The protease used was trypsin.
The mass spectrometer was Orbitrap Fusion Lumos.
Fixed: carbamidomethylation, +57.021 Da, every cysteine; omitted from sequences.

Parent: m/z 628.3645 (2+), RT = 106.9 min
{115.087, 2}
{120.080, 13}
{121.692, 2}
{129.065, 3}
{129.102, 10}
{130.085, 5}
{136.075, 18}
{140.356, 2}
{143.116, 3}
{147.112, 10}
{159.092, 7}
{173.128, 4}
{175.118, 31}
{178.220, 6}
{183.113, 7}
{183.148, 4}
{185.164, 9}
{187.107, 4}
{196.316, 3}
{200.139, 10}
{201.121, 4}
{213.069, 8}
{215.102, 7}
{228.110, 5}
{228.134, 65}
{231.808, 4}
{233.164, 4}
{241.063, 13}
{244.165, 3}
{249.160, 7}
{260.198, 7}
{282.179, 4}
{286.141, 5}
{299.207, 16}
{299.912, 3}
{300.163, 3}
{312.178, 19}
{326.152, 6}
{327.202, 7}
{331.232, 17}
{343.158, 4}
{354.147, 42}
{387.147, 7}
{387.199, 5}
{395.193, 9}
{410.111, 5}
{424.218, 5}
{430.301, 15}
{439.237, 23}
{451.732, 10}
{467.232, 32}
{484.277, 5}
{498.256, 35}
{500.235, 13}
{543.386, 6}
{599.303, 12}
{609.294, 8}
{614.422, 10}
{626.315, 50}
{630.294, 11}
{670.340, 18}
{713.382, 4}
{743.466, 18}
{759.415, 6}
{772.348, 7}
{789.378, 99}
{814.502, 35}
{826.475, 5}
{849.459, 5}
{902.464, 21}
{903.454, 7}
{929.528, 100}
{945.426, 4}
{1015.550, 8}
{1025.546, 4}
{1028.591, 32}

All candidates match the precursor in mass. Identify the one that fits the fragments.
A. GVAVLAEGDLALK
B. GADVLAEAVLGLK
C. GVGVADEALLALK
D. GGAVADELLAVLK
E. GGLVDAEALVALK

Choose E, GGLVDAEALVALK.

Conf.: near certain
Peak annotations: y9 (929.53), b3 (228.13), y8 (814.50), y10 (1028.59), y7 (743.47), y3 (331.23), a4 (299.21), y4 (430.30), y1 (147.11), y6 (614.42), y1-H2O (129.10), a3 (200.14), y2 (260.20), b4 (327.20), int DAEA (387.15), y5 (543.39), b5-H2O (424.22), y1-NH3 (130.09), int VDA (286.14)